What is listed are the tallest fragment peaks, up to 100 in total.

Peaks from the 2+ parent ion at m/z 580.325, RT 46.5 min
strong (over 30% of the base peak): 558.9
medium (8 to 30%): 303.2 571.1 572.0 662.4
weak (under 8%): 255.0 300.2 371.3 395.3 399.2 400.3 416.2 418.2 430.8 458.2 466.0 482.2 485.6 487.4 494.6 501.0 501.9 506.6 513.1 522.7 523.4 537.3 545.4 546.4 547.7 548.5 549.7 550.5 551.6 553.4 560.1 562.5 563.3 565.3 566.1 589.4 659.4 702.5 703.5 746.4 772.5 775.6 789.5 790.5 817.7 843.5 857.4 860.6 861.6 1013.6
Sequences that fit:
1. DALASIK[+43.0058]DRK [strong, 90%]
Modifications: carbamylation on K7; Backbone bonds with an ion: 5 of 9; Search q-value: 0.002; Source protein: Ribose import binding protein RbsB (rbsB, P36949); Residues: 253-262; Organism: Bacillus subtilis; Order not shown by the fragments: D1-A2, I6-D8, R9-K10
Annotated peaks: y2 303.2, y5 702.5, y6 789.5, y7 860.6, y7^2 430.8, y8^2 487.4, b3 300.2, b8 857.4, y5 13C 703.5, y6 13C 790.5, y7 13C 861.6

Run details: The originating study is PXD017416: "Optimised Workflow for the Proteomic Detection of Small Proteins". Sample source (organism): Bacillus subtilis subsp. subtilis str. 168. Recorded for this sample: strain: 168 trp+; material: cells; extract: Lys-C digest; method: LTQ Orbitrap Elite, CID. The technique used to fragment the peptides was CID. Fragments were measured at unit resolution, so match them within 0.5 m/z.